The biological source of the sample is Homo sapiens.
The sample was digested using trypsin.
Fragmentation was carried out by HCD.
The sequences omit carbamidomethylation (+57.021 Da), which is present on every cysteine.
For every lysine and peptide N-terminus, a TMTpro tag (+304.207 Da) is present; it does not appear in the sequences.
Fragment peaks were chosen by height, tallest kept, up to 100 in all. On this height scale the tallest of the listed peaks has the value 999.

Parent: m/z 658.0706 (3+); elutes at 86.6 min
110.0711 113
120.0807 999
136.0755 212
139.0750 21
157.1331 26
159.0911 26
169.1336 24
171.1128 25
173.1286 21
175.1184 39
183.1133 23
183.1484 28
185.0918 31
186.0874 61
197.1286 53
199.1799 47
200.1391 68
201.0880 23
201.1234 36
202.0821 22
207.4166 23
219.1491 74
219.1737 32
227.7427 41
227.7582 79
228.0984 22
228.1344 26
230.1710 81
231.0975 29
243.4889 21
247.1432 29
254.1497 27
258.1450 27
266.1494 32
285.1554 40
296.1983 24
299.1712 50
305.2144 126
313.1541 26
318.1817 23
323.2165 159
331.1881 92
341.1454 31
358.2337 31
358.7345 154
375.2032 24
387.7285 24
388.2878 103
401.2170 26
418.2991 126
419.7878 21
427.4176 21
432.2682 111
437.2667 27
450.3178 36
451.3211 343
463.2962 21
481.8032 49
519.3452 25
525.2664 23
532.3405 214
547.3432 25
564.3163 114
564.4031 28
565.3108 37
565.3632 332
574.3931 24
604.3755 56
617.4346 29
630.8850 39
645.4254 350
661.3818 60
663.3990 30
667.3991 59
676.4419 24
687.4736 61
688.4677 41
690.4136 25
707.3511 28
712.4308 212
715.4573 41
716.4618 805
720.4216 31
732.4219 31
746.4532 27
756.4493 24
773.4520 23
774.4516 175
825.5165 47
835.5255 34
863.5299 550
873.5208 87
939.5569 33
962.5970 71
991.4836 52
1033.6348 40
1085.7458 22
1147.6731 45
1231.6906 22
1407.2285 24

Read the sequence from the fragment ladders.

The neutral mass is 1971.190 Da for the 3+ precursor at m/z 658.0706.

Reading from the C-terminal end, the y series starts at water plus a proton (19.018):
y1 451.3211: +432.3033 = K(+304.21)
y2 565.3632: +114.0421 = N
y3 712.4308: +147.0676 = F
y4 825.5165: +113.0857 = L/I
y5 939.5569: +114.0404 = N
What remains between the final y ion and the whole peptide (MH+)? 1032.64 = residues not identified by this step

b series from the N-terminal end, starting value H+ (1.007):
b1 418.2991: +417.2918 = L/I with the terminal +304.21
b2 532.3405: +114.0414 = N
b3 645.4254: +113.0849 = L/I
b4 716.4618: +71.0364 = A
b5 863.5299: +147.0681 = F
b6 962.5970: +99.0671 = V
b7 1033.6348: +71.0378 = A
b8 1147.6731: +114.0383 = N

The peptide matched here is LNLAFVANLFNK; its mass is calculated as 1971.180 Da. Note that the steps do not separate L from I.

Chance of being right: 99%
Assignments: 451.32 (y1 +K) | 565.36 (y2 +N) | 712.43 (y3 +F) | 825.52 (y4 +L) | 939.56 (y5 +N) | 418.30 (b1 +L) | 532.34 (b2 +N) | 645.43 (b3 +L) | 716.46 (b4 +A) | 863.53 (b5 +F) | 962.60 (b6 +V) | 1033.63 (b7 +A) | 1147.67 (b8 +N) | 617.43 (a3) | 688.47 (a4) | 171.11 (internal VA) | 186.09 (internal AN) | 200.14 (internal NL-28) | 219.15 (internal FV-28) | 228.13 (internal NL) | 247.14 (internal FV) | 285.16 (internal VAN) | 299.17 (internal NLA) | 318.18 (internal AFV) | 375.20 (internal NLF) | 120.08 (F immonium) | 305.21 (tag ion)